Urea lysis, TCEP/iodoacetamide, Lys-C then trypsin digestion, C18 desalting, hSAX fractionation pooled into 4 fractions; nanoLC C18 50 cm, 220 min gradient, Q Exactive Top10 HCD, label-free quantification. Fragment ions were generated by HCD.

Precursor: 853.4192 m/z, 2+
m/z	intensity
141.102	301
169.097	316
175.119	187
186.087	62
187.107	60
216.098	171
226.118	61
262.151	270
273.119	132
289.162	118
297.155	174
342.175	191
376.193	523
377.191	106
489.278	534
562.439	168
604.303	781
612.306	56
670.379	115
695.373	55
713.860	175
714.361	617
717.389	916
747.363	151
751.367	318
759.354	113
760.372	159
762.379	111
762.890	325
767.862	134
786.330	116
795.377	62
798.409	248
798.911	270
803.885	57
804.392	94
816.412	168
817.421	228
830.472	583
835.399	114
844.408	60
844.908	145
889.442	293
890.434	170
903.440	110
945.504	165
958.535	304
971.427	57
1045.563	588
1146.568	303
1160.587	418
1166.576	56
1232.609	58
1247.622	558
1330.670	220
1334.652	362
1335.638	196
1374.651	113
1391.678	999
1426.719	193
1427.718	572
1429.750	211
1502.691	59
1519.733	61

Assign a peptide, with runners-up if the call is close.
VSQGSSDSQILDLSNR
Estimated confidence: high, 99%

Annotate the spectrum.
{"b2-H2O": 169.10, "y1": 175.12, "internal QG": 186.09, "b2": 187.11, "internal SQ": 216.10, "internal SQG": 273.12, "y2": 289.16, "b3-H2O": 297.16, "y3": 376.19, "y4": 489.28, "y5": 604.30, "y6": 717.39, "y14-H2O^2": 751.37, "y14^2": 760.37, "y15-NH3^2": 795.38, "y15^2": 803.89, "y15^2 13C": 804.39, "y7": 830.47, "prec-H2O^2": 844.41, "prec-NH3^2": 844.91, "y8": 958.54, "y9": 1045.56, "y10": 1160.59, "y11": 1247.62, "y12": 1334.65, "y13-NH3": 1374.65, "y13": 1391.68, "y14": 1519.73}

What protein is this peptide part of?
Poly [ADP-ribose] polymerase 1 (PARP1, P09874), residues 720 to 735.

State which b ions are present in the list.
b2.

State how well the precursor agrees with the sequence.
theoretical_mz=853.4212; error=-2.3 ppm.